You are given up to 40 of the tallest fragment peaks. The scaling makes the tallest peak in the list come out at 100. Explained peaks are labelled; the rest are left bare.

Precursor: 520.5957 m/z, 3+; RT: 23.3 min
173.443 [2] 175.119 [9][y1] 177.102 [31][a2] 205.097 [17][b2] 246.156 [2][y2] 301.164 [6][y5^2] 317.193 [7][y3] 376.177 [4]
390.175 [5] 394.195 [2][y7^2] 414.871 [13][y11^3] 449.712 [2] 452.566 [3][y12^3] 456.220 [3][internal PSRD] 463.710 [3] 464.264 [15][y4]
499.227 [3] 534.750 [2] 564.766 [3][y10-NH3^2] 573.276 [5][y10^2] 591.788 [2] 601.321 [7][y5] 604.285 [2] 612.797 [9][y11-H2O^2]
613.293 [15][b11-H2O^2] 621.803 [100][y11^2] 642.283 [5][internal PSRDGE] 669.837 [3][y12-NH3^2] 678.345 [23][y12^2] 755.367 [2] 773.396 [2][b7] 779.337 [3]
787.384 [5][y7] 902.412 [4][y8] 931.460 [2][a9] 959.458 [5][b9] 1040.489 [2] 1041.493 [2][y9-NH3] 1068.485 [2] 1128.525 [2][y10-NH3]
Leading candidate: GFLPSRDGEHFAAR (confidence 0.99)
Mods: none | Chemical formula: C69H102N22O20 | Calculated monoisotopic mass: 1558.7641 Da | Error: +0.8 ppm | Intensity explained: 89%

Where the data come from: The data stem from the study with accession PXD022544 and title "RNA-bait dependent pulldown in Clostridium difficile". The sample analysed here came from Clostridioides difficile 630. Experimental condition: strain: 630; material: cell lysate; extract: RNA-bait pull-down eluate (streptavidin beads). The peptides come from proteins digested with trypsin. Data were collected with HCD fragmentation on Orbitrap Fusion.